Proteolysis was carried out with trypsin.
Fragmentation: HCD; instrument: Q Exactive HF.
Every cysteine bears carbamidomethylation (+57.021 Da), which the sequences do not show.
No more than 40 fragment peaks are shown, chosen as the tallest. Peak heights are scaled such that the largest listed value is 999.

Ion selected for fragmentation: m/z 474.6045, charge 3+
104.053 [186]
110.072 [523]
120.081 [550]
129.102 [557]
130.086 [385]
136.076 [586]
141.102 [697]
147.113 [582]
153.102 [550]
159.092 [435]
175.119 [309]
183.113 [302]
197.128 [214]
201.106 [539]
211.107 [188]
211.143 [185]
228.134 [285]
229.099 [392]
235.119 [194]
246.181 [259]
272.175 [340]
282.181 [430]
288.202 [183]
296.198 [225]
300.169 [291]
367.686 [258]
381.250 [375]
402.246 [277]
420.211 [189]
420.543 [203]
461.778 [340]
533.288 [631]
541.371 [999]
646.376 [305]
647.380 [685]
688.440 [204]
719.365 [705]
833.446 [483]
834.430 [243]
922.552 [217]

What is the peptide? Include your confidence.
PMVTAPHFPVVVK - 99%

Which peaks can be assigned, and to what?
147.11 -> y1+; 246.18 -> y2+; 541.37 -> y5+; 688.44 -> y6+; 922.55 -> y8+; 461.78 -> y8++; 229.10 -> b2+; 367.69 -> b7++; 129.10 -> y1-H2O+; 130.09 -> y1-NH3+; 201.11 -> a2+; 296.20 -> int PVV; 104.05 -> imm. M; 110.07 -> imm. H; 120.08 -> imm. F